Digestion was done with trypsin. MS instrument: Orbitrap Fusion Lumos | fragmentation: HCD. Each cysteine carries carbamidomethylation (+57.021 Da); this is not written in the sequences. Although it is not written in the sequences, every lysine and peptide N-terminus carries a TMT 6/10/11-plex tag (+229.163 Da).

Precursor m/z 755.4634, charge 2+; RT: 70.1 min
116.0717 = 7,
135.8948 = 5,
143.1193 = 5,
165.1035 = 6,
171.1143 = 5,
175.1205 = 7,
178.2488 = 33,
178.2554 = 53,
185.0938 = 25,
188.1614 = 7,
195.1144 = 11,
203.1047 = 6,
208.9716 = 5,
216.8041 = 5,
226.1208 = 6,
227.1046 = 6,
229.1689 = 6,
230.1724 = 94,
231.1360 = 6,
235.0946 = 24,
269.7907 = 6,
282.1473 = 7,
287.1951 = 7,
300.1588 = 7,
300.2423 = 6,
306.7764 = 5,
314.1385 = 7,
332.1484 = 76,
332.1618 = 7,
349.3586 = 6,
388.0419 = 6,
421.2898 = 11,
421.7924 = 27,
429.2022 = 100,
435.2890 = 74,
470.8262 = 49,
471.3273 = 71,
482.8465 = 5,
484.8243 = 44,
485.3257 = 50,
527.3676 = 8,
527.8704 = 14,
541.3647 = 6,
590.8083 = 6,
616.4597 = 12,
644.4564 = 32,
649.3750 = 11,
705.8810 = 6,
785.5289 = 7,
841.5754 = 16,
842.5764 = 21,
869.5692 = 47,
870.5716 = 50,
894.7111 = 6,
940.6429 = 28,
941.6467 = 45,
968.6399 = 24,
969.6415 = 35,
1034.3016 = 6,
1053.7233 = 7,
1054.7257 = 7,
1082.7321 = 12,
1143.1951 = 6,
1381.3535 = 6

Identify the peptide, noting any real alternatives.
GKPQVIPPSE (confidence 99%)

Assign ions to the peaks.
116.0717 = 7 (?),
135.8948 = 5 (?),
143.1193 = 5 (?),
165.1035 = 6 (?),
171.1143 = 5 (?),
175.1205 = 7 (?),
178.2488 = 33 (?),
178.2554 = 53 (?),
185.0938 = 25 (?),
188.1614 = 7 (?),
195.1144 = 11 (?),
203.1047 = 6 (?),
208.9716 = 5 (?),
216.8041 = 5 (?),
226.1208 = 6 (?),
227.1046 = 6 (?),
229.1689 = 6 (?),
230.1724 = 94 (tag ion),
231.1360 = 6 (?),
235.0946 = 24 (y2),
269.7907 = 6 (?),
282.1473 = 7 (internal PPS),
287.1951 = 7 (b1),
300.1588 = 7 (?),
300.2423 = 6 (?),
306.7764 = 5 (?),
314.1385 = 7 (y3-H2O),
332.1484 = 76 (y3),
332.1618 = 7 (?),
349.3586 = 6 (?),
388.0419 = 6 (?),
421.2898 = 11 (?),
421.7924 = 27 (?),
429.2022 = 100 (y4),
435.2890 = 74 (?),
470.8262 = 49 (?),
471.3273 = 71 (?),
482.8465 = 5 (?),
484.8243 = 44 (b5^2),
485.3257 = 50 (b5^2 isotope),
527.3676 = 8 (?),
527.8704 = 14 (?),
541.3647 = 6 (b6^2),
590.8083 = 6 (?),
616.4597 = 12 (a2),
644.4564 = 32 (b2),
649.3750 = 11 (?),
705.8810 = 6 (?),
785.5289 = 7 (?),
841.5754 = 16 (a4),
842.5764 = 21 (?),
869.5692 = 47 (b4),
870.5716 = 50 (b4 isotope),
894.7111 = 6 (?),
940.6429 = 28 (a5),
941.6467 = 45 (?),
968.6399 = 24 (b5),
969.6415 = 35 (?),
1034.3016 = 6 (?),
1053.7233 = 7 (?),
1054.7257 = 7 (?),
1082.7321 = 12 (?),
1143.1951 = 6 (?),
1381.3535 = 6 (?)

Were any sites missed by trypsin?
Count: 0.

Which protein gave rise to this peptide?
Replication-associated recombination protein A (Dhaf_3583, B8FQR3), residues 428 to 437.

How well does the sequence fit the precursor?
Error +10.2 ppm vs. calculated m/z 755.4557.

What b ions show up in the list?
b1, b2, b4, b5 and b6.